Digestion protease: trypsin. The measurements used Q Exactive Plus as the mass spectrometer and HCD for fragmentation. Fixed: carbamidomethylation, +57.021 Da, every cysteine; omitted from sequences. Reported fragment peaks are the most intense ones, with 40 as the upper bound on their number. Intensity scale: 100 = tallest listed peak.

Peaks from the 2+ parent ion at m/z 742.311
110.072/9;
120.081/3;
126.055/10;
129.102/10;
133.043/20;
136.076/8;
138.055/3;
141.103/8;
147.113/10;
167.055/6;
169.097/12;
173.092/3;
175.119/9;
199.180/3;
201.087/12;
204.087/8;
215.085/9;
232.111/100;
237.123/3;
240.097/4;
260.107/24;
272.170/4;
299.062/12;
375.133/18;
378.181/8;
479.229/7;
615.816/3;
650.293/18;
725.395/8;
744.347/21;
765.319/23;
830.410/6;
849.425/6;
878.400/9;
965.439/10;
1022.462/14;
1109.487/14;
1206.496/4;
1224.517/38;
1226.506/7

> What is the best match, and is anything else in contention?
CVDSGSIN(deam)GNTCAK [confident]

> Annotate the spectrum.
y1 147.113; y3 378.181; y4 479.229; y6 650.293; y7 765.319; y8 878.400; y9 965.439; y10 1022.462; y11 1109.487; y12 1224.517; b2 260.107; b3 375.133; y1-H2O 129.102; y12-H2O 1206.496; a1 133.043; a2 232.111

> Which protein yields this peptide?
VSP (GL50803_00114674, A8C008, Giardia intestinalis), residues 480 to 493.